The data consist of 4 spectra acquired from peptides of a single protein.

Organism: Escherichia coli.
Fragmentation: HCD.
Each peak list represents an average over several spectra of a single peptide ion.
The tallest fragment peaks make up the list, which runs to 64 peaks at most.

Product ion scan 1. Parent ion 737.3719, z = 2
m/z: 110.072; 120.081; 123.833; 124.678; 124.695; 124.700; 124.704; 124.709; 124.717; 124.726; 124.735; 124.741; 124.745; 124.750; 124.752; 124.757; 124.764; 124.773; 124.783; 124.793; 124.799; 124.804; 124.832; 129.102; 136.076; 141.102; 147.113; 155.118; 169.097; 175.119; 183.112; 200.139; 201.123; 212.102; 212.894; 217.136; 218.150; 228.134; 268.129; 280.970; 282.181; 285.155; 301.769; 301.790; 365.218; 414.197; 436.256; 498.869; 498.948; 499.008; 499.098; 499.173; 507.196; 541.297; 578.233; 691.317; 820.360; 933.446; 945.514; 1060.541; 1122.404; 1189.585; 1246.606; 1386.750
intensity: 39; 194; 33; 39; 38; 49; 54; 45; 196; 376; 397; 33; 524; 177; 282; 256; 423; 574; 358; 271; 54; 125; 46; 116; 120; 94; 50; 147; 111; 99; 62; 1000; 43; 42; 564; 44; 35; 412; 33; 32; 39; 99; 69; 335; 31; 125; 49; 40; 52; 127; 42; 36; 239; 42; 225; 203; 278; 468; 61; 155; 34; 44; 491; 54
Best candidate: NIGEI[+14.0157]LELAGC[+57.0215]DR [99%]
Assigned peaks:
175.12  y1
507.20  y4
578.23  y5
691.32  y6
820.36  y7
933.45  y8
1060.54  y9
1189.59  y10
1246.61  y11
228.13  b2
285.16  b3
414.20  b4
541.30  b5
268.13  b3-NH3
200.14  a2

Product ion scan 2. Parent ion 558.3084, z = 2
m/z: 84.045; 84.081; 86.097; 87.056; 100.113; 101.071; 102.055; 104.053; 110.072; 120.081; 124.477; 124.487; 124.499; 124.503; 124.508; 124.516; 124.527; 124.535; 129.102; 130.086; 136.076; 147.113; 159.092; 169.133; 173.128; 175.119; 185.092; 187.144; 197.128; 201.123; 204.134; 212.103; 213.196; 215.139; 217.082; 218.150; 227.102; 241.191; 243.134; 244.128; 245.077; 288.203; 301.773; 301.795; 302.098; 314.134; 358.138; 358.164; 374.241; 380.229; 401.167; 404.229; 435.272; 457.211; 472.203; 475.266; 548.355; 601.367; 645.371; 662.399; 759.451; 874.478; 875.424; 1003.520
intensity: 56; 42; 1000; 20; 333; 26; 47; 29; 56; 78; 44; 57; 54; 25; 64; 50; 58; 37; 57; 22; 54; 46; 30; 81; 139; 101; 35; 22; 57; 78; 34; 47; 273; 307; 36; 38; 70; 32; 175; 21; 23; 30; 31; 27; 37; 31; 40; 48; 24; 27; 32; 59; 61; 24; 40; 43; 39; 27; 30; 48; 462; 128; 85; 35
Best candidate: LI[+14.0157]DDAVAWAK [99%]
Assigned peaks:
147.11  y1
218.15  y2
404.23  y3
475.27  y4
645.37  y6
875.42  y8
241.19  b2
129.10  y1-H2O
130.09  y1-NH3
201.12  y2-NH3
213.20  a2
302.10  internal DDA
358.16  internal I[+14.0157]DD
401.17  internal DDAV
84.08  imm. K-NH3
86.10  imm. L/I
159.09  imm. W

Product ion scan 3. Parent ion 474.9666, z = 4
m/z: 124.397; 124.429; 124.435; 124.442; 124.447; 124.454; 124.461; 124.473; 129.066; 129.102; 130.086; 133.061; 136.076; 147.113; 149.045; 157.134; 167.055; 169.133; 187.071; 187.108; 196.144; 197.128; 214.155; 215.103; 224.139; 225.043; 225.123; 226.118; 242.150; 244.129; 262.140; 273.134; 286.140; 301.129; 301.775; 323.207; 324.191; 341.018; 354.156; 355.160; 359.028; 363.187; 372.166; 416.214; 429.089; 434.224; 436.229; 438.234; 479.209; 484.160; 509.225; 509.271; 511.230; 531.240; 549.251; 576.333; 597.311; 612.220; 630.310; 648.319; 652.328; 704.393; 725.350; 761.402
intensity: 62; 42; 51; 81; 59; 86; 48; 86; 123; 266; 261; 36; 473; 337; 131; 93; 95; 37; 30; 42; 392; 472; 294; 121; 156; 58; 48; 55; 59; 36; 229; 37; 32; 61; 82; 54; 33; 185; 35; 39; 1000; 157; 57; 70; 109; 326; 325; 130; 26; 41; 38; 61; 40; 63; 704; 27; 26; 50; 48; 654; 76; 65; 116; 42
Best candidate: QQS[+79.9663]NDRAQQIVDATDK [99%]
Assigned peaks:
147.11  y1
262.14  y2
363.19  y3
434.22  y4
549.25  y5
648.32  y6
761.40  y7
129.10  y1-H2O
130.09  y1-NH3
244.13  y2-H2O
416.21  y4-H2O
531.24  y5-H2O
630.31  y6-H2O
436.23  y8-H2O^2
286.14  internal VDA

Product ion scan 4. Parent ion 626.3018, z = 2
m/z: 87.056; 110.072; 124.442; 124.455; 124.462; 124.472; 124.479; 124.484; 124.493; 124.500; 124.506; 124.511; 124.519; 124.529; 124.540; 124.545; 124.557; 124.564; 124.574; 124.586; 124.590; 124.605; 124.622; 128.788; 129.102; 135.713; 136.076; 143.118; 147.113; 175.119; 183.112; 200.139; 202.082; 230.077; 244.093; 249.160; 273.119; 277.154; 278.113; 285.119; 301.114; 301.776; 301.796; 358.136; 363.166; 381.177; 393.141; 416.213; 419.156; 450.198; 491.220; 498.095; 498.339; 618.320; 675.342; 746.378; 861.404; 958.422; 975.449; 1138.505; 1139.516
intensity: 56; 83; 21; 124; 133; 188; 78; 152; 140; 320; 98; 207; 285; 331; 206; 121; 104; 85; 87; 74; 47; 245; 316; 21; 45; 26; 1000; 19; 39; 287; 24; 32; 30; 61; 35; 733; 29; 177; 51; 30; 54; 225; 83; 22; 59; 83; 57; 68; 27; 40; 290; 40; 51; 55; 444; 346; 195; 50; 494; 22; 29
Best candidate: LYNDAGI[+14.0157]SNDR [99%]
Assigned peaks:
175.12  y1
491.22  y4
618.32  y5
675.34  y6
746.38  y7
861.40  y8
975.45  y9
1138.51  y10
277.15  b2
273.12  y2-NH3
958.42  y9-NH3
249.16  a2
202.08  internal SN
230.08  internal ND
244.09  internal DAG
278.11  internal YN
301.11  internal NDA
358.14  internal NDAG
393.14  internal YND
87.06  imm. N
136.08  imm. Y
1139.52  y10 M+1

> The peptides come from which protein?
Transaldolase B (talB, P0A870).

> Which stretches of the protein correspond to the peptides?
LIDDAVAWAK (51-60), QQSNDRAQQIVDATDK (61-76), LYNDAGISNDR (118-128), NIGEILELAGCDR (229-241).

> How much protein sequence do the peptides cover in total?
Coverage = 50/317 residues = 16%.